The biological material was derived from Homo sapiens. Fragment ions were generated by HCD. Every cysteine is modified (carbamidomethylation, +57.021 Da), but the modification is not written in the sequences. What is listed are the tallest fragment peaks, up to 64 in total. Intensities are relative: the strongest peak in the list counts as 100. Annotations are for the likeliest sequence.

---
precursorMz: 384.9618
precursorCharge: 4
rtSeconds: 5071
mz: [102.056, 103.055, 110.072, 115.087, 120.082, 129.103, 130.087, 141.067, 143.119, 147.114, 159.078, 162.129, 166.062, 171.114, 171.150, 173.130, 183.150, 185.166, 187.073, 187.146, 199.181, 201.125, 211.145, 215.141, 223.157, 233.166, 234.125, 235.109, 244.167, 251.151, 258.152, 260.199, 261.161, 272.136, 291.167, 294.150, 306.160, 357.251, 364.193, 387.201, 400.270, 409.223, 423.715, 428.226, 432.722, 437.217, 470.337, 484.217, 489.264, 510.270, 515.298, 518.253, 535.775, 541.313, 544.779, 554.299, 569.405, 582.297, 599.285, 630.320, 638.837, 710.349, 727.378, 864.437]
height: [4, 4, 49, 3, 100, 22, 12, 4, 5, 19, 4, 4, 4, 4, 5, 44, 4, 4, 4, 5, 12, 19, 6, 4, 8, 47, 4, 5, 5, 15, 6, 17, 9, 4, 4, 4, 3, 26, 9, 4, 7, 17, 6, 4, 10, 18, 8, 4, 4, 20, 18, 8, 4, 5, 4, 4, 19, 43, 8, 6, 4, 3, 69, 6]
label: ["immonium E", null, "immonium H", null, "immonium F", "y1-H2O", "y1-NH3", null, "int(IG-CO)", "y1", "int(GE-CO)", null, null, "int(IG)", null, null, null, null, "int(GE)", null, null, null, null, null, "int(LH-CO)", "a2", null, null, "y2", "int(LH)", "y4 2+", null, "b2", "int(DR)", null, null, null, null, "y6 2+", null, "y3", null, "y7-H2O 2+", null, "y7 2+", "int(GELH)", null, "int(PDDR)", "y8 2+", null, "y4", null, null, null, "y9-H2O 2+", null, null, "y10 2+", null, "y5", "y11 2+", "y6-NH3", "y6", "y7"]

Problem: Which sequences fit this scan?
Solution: FIIGELHPDDRPK (very strong, 99%)

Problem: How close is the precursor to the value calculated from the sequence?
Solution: We calculate m/z 384.9597, so the error is +5.5 ppm.

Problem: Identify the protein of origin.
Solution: Cytochrome b5 (CYB5A, P00167), residues 79 to 91.

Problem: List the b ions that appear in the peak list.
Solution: b2.

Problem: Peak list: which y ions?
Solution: y1, y2, y3, y4, y5, y6, y7, y8, y10 and y11.